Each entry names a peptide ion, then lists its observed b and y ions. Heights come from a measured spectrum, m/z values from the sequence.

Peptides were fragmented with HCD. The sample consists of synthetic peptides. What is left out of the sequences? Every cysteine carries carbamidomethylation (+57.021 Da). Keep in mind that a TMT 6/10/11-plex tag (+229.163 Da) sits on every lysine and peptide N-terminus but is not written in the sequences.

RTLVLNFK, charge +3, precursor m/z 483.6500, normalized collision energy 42
193.6393 , 17 b1++
244.1631 , 46 b2++
262.1757 , 3 y2++
300.7052 , 41 b3++
350.2394 , 35 b4++
376.2757 , 100 y1
386.2713 , 11 b1
406.7814 , 19 b5++
463.8029 , 25 b6++
487.3190 , 5 b2
523.3442 , 53 y2
537.3371 , 2 b7++
600.4031 , 15 b3
637.3871 , 37 y3
699.4715 , 16 b4
750.4711 , 12 y4
812.5555 , 6 b5
849.5396 , 2 y5
926.5984 , 8 b6
962.6236 , 1 y6
1063.6713 , 1 y7

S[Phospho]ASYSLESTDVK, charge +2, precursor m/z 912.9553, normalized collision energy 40
376.2757 , 69 y1
397.1686 , 17 b1
475.3441 , 100 y2
555.2377 , 2 b3
590.3711 , 14 y3
679.3561 , 5 y10++
691.4188 , 10 y4
718.3010 , 2 b4
778.4508 , 22 y5
907.4934 , 10 y6
1020.5775 , 6 y7
1107.6095 , 8 y8
1357.7048 , 2 y10
1428.7419 , 2 y11

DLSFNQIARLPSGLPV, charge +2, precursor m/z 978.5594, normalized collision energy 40
215.1390 , 29 y2
345.1971 , 100 b1
458.2812 , 9 b2
545.3132 , 8 b3
637.8564 , 7 b9++
692.3817 , 6 b4
806.4246 , 6 b5
814.9515 , 6 b13++
838.5145 , 2 y8
871.4935 , 3 b14++
909.5516 , 4 y9
920.0200 , 2 b15++
934.4832 , 12 b6
1022.6357 , 3 y10
1047.5673 , 5 b7
1118.6044 , 2 b8
1150.6942 , 2 y11
1264.7372 , 3 y12
1411.8057 , 2 y13
1498.8376 , 4 y14
1611.9218 , 15 y15

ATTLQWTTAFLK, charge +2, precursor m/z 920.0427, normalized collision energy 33
301.2073 , 33 b1
376.2757 , 89 y1
402.2550 , 44 b2
489.3598 , 56 y2
503.3027 , 44 b3
616.3867 , 67 b4
636.4282 , 44 y3
707.4653 , 33 y4
744.4453 , 100 b5
808.5130 , 44 y5
909.5607 , 67 y6
930.5247 , 33 b6
1031.5723 , 22 b7
1095.6400 , 67 y7
1132.6200 , 11 b8
1203.6571 , 22 b9
1223.6986 , 33 y8
1336.7826 , 11 y9
1350.7255 , 22 b10
1437.8303 , 11 y10
1463.8096 , 11 b11
1538.8781 , 11 y11

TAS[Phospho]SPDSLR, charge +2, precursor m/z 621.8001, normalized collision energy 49
175.1190 , 100 y1
288.2030 , 8 y2
331.2179 , 28 b1
375.2350 , 80 y3
402.2550 , 17 b2
587.3148 , 7 y5
674.3468 , 4 y6

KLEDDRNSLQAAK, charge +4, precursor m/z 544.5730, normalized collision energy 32
294.2177 , 20 b1++
376.2757 , 30 y1
405.9081 , 10 b6+++
415.2810 , 10 b3++
443.9224 , 10 b7+++
447.3128 , 40 y2
472.7945 , 100 b4++
472.9331 , 10 b8+++
510.6278 , 20 b9+++
518.3500 , 60 y3
530.3080 , 50 b5++
553.3140 , 60 b10+++
558.8380 , 40 y8++
576.9930 , 30 b11+++
600.6721 , 10 b12+++
616.3514 , 100 y9++
646.4086 , 30 y4
794.9282 , 10 y12++

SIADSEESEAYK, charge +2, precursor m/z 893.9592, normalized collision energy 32
317.2022 , 37 b1
376.2757 , 50 y1
430.2863 , 32 b2
501.3234 , 24 b3
539.3391 , 33 y2
610.3762 , 42 y3
616.3503 , 100 b4
703.3824 , 11 b5
739.4188 , 11 y4
826.4508 , 30 y5
832.4250 , 23 b6
955.4934 , 22 y6
961.4676 , 23 b7
1048.4996 , 11 b8
1084.5360 , 10 y7
1171.5680 , 71 y8
1177.5422 , 34 b9
1248.5793 , 25 b10
1286.5950 , 18 y9
1357.6321 , 35 y10
1411.6426 , 20 b11
1470.7162 , 12 y11

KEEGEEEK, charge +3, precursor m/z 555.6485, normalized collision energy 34
294.2177 , 22 b1++
358.7390 , 78 b2++
376.2757 , 100 y1
423.2603 , 100 b3++
451.7710 , 33 b4++
505.3183 , 78 y2
516.2923 , 78 b5++
580.8136 , 67 b6++
634.3609 , 44 y3
645.3349 , 67 b7++
763.4035 , 22 y4
820.4250 , 89 y5
949.4676 , 44 y6
1031.5774 , 11 b5
1078.5101 , 33 y7
1160.6200 , 11 b6

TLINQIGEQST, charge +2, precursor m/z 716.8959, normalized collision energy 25
120.0655 , 4 y1
207.0975 , 13 y2
331.2179 , 4 b1
335.1561 , 23 y3
444.3019 , 12 b2
521.2202 , 10 y5
557.3860 , 39 b3
634.3043 , 11 y6
671.4290 , 21 b4
799.4875 , 100 b5
876.4058 , 3 y8
912.5716 , 95 b6
969.5930 , 28 b7
1098.6356 , 48 b8
1226.6942 , 15 b9

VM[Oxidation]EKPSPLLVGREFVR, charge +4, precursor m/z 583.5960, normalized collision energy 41
175.1190 , 100 y1
274.1874 , 5 y2
329.2386 , 28 b1
353.7034 , 2 y5++
382.2141 , 6 y6++
421.2558 , 21 y3
431.7483 , 6 y7++
476.2740 , 4 b2
481.7909 , 29 b4++
550.2984 , 17 y4
573.8333 , 26 b6++
576.3558 , 28 y13+++
593.3588 , 28 y10++
594.6953 , 37 b12+++
605.3166 , 4 b3
619.3701 , 15 y14+++
622.3597 , 5 b7++
636.8748 , 6 y11++
637.7095 , 7 b13+++
668.3818 , 4 y15+++
678.9017 , 25 b8++
685.4012 , 57 y12++
719.7551 , 6 b15+++
735.4437 , 5 b9++
763.4210 , 5 y6
784.9780 , 3 b10++
862.4894 , 6 y7
975.5734 , 3 y8

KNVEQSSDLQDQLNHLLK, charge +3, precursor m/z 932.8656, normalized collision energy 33
351.2392 , 2 b2++
370.2550 , 21 y4++
376.2757 , 72 y1
400.7733 , 4 b3++
427.2765 , 17 y5++
465.2946 , 12 b4++
483.8185 , 5 y6++
489.3598 , 100 y2
529.3240 , 10 b5++
547.8478 , 16 y7++
572.8400 , 14 b6++
587.4281 , 14 b1
602.4438 , 76 y3
605.3613 , 11 y8++
616.3560 , 8 b7++
669.3906 , 6 y9++
673.8694 , 93 b8++
701.4710 , 8 b2
725.9326 , 25 y10++
730.4115 , 31 b9++
739.5027 , 47 y4
794.4408 , 42 b10++
800.5394 , 10 b3
826.9621 , 4 y12++
851.9542 , 84 b11++
853.5457 , 53 y5
870.4781 , 3 y13++
915.9835 , 62 b12++
929.5820 , 16 b4
934.5074 , 5 y14++
966.6298 , 18 y6
972.5256 , 33 b13++
1029.5470 , 33 b14++
1057.6406 , 10 b5
1094.6884 , 10 y7
1098.0765 , 28 b15++
1144.6726 , 6 b6
1154.6185 , 15 b16++
1209.7153 , 16 y8
1211.1605 , 12 b17++
1231.7047 , 3 b7
1337.7739 , 6 y9
1346.7316 , 28 b8
1450.8579 , 5 y10
1459.8157 , 7 b9
1587.8743 , 3 b10
1702.9012 , 8 b11